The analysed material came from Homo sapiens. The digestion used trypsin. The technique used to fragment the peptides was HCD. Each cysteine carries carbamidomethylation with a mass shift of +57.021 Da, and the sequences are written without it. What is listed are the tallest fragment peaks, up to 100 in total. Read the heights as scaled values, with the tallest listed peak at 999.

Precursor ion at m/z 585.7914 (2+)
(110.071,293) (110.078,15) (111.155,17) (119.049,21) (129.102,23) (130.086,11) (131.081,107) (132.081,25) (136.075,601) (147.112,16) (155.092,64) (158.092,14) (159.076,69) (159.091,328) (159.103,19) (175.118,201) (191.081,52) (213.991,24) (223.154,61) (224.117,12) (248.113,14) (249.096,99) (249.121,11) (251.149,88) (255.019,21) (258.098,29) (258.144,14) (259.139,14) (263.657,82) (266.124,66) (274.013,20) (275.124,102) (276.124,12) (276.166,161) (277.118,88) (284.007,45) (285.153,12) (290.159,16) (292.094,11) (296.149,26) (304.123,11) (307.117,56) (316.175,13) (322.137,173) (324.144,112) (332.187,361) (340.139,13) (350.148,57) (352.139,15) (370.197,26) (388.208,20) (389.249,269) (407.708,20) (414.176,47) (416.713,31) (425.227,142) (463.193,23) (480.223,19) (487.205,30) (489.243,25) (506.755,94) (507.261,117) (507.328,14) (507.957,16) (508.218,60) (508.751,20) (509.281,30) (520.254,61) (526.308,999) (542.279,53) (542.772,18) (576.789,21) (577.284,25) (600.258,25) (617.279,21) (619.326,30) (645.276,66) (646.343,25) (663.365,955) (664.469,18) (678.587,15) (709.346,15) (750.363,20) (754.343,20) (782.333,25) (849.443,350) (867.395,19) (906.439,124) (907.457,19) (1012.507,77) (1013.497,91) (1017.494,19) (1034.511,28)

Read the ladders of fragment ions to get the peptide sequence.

A neutral mass of 1169.568 Da follows from the precursor at m/z 585.7914 with charge 2+.

We read the y series from the C-terminus, starting from water plus a proton (19.018):
y1 175.118: +156.100 = R
y2 276.166: +101.048 = T
y3 389.249: +113.083 = L/I
y4 526.308: +137.059 = H
y5 663.365: +137.057 = H
y6 849.443: +186.078 = W
y7 1012.507: +163.064 = Y
What remains between the final y ion and the whole peptide (MH+)? 158.07 = a mass that would fit A + S, or G + T

From a start of one proton (1.007), the b ions read from the N-terminal end:
b2 159.076: +158.069 = a mass that would fit A + S, or G + T
b3 322.137: +163.061 = Y
b4 508.218: +186.081 = W
b5 645.276: +137.058 = H
b6 782.333: +137.057 = H
From the last b ion to the whole peptide (MH+, less water): 370.23 = a stretch of undetermined residues

The steps fix (158.069 Da)YWHHLTR, where a mass stands for residues that they leave open. L stands for leucine or isoleucine, which have the same mass.

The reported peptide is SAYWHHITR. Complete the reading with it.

SA weighs 158.069, for the gap of 158.069.
Peptide mass: 1169.573 Da (calculated).

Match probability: 99%
Matched peaks:
526.308 y4
663.365 y5
136.075 Y immonium
332.187 y5++
849.443 y6
159.091 W immonium
110.071 H immonium
389.249 y3
175.118 y1
322.137 b3
276.166 y2
425.227 y6++
507.261 y7++ iso1
324.144 int(WH)
131.081 a2
275.124 int(HH)
506.755 y7++
251.149 int(HI)
263.657 y4++
1012.507 y7
159.076 b2
645.276 b5
223.154 int(HI-CO)
508.218 b4
350.148 int(YW)
542.279 y8++
416.713 y6-NH3++
487.205 int(YWH)
509.281 y4-NH3
296.149 int(WH-CO)
782.333 b6
577.284 prec-NH3++
646.343 y5-NH3
617.279 a5
576.789 prec-H2O++
388.208 int(HHI)
754.343 a6
480.223 a4
259.139 y2-NH3
158.092 y1-NH3